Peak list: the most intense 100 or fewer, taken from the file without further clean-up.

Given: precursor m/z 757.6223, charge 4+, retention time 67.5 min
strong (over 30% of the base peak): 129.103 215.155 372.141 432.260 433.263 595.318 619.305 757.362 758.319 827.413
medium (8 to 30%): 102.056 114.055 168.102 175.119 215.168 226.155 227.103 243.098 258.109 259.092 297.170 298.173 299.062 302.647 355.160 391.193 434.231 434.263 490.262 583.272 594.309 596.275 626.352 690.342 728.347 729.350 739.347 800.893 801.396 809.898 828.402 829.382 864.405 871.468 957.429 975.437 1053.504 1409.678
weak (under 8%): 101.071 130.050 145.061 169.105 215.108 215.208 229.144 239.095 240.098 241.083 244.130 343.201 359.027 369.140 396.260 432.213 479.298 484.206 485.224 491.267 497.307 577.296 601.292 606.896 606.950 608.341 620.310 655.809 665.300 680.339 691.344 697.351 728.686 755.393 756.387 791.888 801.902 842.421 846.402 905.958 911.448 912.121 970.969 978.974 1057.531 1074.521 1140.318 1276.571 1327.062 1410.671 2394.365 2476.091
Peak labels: 175.12 -> y1 +R; 391.19 -> y3 +TD; 490.26 -> y4 +V; 619.31 -> y5 +E; 690.34 -> y6 +A; 864.41 -> y8 +SS; 809.90 -> y15++; 728.35 -> b6; 827.41 -> b7 +V; 1053.50 -> b9 +PE; 655.81 -> b11++ +QE; 1409.68 -> b12 +V; 601.29 -> y5-H2O; 846.40 -> y8-H2O; 975.44 -> y9-H2O; 1276.57 -> y12-H2O; 800.89 -> y15-H2O++; 978.97 -> y18-H2O++; 355.16 -> int PEQ; 396.26 -> int PKVA; 484.21 -> int PEQE; 497.31 -> int PKVAT; 583.27 -> int PEQEV; 626.35 -> int PKVATE; 101.07 -> immonium Q; 102.06 -> immonium E; 491.27 -> y4 isotope; 620.31 -> y5 isotope; 691.34 -> y6 isotope; 729.35 -> b6 isotope; 801.40 -> y15-H2O++ isotope; 801.90 -> y15-H2O++ 2nd isotope; 1410.67 -> b12 isotope
Match: [+43.0058]-AEEIKNVPEQEVPKVATEESSAEVTDR - 35%

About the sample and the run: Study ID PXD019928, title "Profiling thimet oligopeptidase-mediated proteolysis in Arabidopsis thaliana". The material is from Arabidopsis thaliana. Conditions of this sample: strain: Col-0; material: leaf (rosette); genotype: wild type; time: 6 weeks; extract: TCA/acetone extract, SCX peptide enrichment. Digested with trypsin. Spectra were acquired on Q Exactive HF-X.